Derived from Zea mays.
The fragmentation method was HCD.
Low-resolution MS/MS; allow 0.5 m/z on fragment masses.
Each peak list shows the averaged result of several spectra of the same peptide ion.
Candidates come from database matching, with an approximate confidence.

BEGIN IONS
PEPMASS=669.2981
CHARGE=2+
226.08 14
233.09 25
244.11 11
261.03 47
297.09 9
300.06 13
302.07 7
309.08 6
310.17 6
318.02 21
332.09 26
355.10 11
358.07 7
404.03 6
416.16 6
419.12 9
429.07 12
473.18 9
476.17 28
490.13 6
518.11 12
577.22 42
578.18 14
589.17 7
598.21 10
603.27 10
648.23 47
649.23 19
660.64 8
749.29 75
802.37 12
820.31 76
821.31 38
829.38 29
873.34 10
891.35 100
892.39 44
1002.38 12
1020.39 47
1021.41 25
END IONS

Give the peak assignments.
y4 = 476.17 | y5 +T = 577.22 | y6 +A = 648.23 | y7 +T = 749.29 | y8 +A = 820.31 | y9 +A = 891.35 | y10 +E = 1020.39 | b3 +ADM = 318.02 | b5 +EA = 518.11 | b6 +A = 589.17 | y8-H2O = 802.37 | y9-H2O = 873.34 | y10-H2O = 1002.38 | b3-H2O = 300.06 | b4-H2O = 429.07 | a4 = 419.12 | a5 = 490.13 | y5+i = 578.18 | y6+i = 649.23 | y8+i = 821.31 | y9+i = 892.39 | y10+i = 1021.41

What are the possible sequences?
ADMEAATATAEEK [0.99]